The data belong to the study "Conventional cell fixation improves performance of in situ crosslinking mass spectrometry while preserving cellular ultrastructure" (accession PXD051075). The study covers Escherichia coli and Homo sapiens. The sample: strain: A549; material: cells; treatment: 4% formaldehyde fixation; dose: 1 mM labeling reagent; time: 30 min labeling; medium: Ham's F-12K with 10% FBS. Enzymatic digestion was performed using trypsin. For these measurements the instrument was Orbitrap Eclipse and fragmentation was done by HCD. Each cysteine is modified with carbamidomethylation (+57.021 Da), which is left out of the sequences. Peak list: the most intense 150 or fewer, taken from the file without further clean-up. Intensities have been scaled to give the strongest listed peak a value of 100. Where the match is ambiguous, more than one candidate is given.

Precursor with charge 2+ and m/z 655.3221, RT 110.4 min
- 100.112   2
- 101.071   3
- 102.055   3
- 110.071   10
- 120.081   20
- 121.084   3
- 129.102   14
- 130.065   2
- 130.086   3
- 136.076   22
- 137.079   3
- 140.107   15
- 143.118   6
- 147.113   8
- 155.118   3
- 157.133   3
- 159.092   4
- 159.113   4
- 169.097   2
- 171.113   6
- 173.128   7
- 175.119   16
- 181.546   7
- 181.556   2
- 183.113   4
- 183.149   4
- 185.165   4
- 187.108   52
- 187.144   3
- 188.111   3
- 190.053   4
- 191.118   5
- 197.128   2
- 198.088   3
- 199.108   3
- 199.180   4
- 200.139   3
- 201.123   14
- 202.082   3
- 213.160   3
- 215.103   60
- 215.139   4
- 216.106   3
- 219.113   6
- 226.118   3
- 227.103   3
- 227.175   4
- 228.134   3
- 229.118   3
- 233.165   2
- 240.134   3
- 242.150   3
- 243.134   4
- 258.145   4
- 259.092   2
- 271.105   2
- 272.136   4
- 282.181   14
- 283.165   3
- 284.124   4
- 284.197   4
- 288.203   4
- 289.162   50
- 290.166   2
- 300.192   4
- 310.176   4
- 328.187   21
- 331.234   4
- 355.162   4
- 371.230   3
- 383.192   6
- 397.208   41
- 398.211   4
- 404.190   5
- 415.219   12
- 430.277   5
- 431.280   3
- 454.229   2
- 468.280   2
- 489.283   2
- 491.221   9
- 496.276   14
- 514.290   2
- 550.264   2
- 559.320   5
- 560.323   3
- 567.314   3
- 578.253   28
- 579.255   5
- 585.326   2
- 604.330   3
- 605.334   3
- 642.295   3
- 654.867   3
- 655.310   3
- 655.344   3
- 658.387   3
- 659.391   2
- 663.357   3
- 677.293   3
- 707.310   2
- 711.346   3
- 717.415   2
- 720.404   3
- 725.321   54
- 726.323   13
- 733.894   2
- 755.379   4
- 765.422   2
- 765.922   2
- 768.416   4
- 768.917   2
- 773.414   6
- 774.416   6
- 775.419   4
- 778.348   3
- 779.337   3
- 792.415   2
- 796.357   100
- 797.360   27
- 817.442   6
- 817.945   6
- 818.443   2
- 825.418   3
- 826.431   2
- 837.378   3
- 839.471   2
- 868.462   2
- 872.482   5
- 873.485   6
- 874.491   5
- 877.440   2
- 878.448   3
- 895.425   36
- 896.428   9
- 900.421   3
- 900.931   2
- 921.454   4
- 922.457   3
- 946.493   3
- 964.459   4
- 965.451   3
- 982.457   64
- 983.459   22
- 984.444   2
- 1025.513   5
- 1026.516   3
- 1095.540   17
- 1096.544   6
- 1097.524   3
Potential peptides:
#1 DVLSVAFSSDNR (0.99)
Molecular formula: C55H88N16O21
Monoisotopic mass: 1308.6310 Da
Explained intensity: 66%
Organism: Homo sapiens
Residues the ladder does not order: D1-V2
Fragment matches:
175.119 → y1 +R
289.162 → y2 +N
404.190 → y3 +D
491.221 → y4 +S
578.253 → y5 +S
725.321 → y6 +F
796.357 → y7 +A
895.425 → y8 +V
982.457 → y9 +S
1095.540 → y10 +L
215.103 → b2 +DV
328.187 → b3 +L
415.219 → b4 +S
514.290 → b5 +V
585.326 → b6 +A
272.136 → y2-17
707.310 → y6-18
778.348 → y7-18
779.337 → y7-17
310.176 → b3-18
397.208 → b4-18
496.276 → b5-18
567.314 → b6-18
187.108 → a2
300.192 → a3
143.118 → internal VA-28
171.113 → internal VA
173.128 → internal LS-28
183.113 → internal LS-18
185.165 → internal VL-28
201.123 → internal LS
213.160 → internal VL
240.134 → internal SVA-18
258.145 → internal SVA
371.230 → internal LSVA
120.081 → imm. F
121.084 → imm. F 13C
188.111 → a2 13C
216.106 → b2 13C
290.166 → y2 13C
398.211 → b4-18 13C
579.255 → y5 13C
726.323 → y6 13C
797.360 → y7 13C
896.428 → y8 13C
983.459 → y9 13C
1096.544 → y10 13C
Probably co-isolated: FAANINKESIVDVEGVVR (3+, m/z 654.02): b2 219.113, y4 430.277, y5 559.320, y6 658.387, y7 773.414, y8 872.482